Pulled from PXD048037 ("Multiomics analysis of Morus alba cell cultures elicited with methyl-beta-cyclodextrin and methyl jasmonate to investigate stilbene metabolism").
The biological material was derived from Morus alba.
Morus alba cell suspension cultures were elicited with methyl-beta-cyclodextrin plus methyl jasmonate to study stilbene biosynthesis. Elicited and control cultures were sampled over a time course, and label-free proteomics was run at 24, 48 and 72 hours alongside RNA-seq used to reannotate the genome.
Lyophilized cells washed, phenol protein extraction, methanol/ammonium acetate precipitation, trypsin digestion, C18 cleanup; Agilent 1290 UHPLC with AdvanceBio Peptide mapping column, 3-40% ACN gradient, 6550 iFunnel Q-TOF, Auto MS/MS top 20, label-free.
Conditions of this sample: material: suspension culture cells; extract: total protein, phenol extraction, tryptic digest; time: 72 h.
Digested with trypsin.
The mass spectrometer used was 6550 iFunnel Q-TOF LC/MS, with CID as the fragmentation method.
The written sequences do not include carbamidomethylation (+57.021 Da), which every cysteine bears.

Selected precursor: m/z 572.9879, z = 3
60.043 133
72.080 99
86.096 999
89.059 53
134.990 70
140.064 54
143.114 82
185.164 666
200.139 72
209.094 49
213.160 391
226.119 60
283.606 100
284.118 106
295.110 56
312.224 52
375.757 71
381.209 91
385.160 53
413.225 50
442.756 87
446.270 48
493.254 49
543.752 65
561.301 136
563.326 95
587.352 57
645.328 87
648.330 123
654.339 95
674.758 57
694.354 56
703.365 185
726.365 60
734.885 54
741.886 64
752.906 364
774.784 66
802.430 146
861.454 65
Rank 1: IVVVDKNTSLSDLSAR, probable, 90%
Formula: C73H129N21O26
Bonds covered: 7 of 15
Source protein: PB1 domain-containing protein (L484_017330, W9RRN1)
Residues: 92-107
Precursor neutral mass: 1715.942 Da
Stretches of unproven order: V4-S9, L13-R16
Fragment ions: imm L/I at 86.096 | a2 at 185.164 | b2 at 213.160 | y14^2 at 752.906 | y13^2 at 703.365 | y15^2 at 802.430 | y5 at 561.301 | imm S at 60.043 | y6 at 648.330 | imm V at 72.080 | y7^2 at 381.209 | y12-NH3^2 at 645.328 | y13-H2O^2 at 694.354 | b3 at 312.224 | y4 at 446.270